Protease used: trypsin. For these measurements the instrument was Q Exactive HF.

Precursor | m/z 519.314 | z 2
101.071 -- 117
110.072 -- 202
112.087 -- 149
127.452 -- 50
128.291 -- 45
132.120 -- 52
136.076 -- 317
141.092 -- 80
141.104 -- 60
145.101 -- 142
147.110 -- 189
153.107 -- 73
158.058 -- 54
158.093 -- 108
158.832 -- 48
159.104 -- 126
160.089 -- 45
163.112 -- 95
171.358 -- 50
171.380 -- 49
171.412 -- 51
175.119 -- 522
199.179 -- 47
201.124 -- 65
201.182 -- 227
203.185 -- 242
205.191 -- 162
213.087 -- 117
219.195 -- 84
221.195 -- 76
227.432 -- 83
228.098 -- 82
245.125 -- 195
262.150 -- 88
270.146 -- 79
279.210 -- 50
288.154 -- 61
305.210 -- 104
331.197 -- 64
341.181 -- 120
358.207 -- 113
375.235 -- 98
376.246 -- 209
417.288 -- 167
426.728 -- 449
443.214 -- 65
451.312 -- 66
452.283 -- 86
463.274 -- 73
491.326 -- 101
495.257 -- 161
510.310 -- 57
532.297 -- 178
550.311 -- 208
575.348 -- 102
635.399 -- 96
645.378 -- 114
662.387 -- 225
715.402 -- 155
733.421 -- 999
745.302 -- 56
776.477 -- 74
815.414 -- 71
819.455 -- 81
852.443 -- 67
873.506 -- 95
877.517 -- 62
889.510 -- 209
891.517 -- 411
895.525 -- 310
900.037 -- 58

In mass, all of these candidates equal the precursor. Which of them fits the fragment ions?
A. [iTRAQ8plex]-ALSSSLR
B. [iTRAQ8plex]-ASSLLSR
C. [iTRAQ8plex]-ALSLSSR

(B)
Counting the matched b and y ions gives 4 for A, 9 for B and 5 for C.

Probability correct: 0.95
Fragment ions:
175.119	y1
262.150	y2
375.235	y3
575.348	y5
662.387	y6
376.246	b1
463.274	b2
550.311	b3
776.477	b5
158.093	y1-NH3
245.125	y2-NH3
358.207	y3-NH3
532.297	b3-H2O
645.378	b4-H2O
510.310	p-H2O++
270.146	internal SSL-H2O
288.154	internal SSL
112.087	immonium R-NH3
305.210	intact tag